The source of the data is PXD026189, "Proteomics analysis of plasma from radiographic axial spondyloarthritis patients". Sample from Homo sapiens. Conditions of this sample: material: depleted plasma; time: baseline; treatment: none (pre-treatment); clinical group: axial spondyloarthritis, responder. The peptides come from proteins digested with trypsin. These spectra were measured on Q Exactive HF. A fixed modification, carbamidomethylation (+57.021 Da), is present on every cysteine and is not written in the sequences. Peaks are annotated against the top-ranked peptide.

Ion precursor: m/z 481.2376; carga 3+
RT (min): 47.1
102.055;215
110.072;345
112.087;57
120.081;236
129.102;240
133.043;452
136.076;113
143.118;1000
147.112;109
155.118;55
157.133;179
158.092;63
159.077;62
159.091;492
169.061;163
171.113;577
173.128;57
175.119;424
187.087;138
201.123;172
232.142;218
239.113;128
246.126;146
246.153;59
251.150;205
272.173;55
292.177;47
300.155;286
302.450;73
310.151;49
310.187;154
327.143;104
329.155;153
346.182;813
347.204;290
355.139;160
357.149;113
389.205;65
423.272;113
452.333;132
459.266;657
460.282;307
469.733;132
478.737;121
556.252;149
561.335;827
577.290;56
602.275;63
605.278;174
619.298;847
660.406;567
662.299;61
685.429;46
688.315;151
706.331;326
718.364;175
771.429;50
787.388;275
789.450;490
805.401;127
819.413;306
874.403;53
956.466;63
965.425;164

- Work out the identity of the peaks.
  175.119  y1
232.142  y2
346.182  y3
459.266  y4
619.298  y5
310.151  y5++
718.364  y6
819.413  y7
956.466  y8
478.737  y8++
158.092  y1-NH3
329.155  y3-NH3
602.275  y5-NH3
469.733  y8-H2O++
169.061  b2-H2O
355.139  b3-H2O
605.278  b5-H2O
706.331  b6-H2O
805.401  b7-H2O
965.425  b8-H2O
102.055  a1
159.077  a2
173.128  TV-CO internal
201.123  TV internal
239.113  HT internal
251.150  IH internal
110.072  immonium H
112.087  immonium R-NH3
133.043  immonium C(cam)
159.091  immonium W

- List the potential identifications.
  EGWIHTVCINGR
Conf.: 99%

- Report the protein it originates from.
  Complement factor H (CFH, P08603), residues 785 to 796.

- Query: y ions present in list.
  y1, y2, y3, y4, y5, y6, y7 and y8.

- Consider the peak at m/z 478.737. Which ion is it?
  The signal at m/z 478.737 corresponds to y8++, namely the last 8 residues (HTVCINGR), charge 2+.